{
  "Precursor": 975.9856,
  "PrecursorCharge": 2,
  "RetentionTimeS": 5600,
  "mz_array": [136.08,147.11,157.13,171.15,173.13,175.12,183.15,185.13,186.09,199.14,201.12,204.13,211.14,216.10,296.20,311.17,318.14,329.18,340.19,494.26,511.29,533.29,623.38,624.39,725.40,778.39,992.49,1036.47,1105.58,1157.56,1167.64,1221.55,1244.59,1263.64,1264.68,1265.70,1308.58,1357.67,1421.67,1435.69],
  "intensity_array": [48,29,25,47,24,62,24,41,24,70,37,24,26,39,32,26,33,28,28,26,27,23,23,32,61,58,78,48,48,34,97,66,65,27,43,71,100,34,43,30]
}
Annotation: 147.11 (y1), 171.15 (a2), 199.14 (b2), 204.13 (y2), 533.29 (y5), 778.39 (y8), 992.49 (y10), 1105.58 (y11), 1263.64 (y13), 1435.69 (y15)
Candidate: VVVW(diox)GDSAIDVSSATVEGK
Est. probability: 0.90
PTMs: dioxidation on W4
Molecular formula: C84H135N21O32
Calculated mass: 1949.9582 Da
Precursor error: -0.8 ppm
Explained intensity: 26%
Protein: Lactate/malate dehydrogenase C-terminal domain-containing protein (PANT1444_LOCUS18925, A0A7S0NDM3)
Residues: 230-248
Neutral mass: 1949.957 Da
Residues the ladder does not order: V3-W4, G5-D6, S7-A8, D10-V11, S12-A14, T15-E17

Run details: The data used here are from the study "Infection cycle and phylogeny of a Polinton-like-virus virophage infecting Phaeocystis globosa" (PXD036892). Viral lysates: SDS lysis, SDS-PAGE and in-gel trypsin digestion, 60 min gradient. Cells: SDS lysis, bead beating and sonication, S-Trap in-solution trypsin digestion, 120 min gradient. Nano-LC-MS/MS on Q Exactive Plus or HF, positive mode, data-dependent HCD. The sample: method: Q Exactive HF. Proteins were digested with trypsin. Ions fragmented via HCD.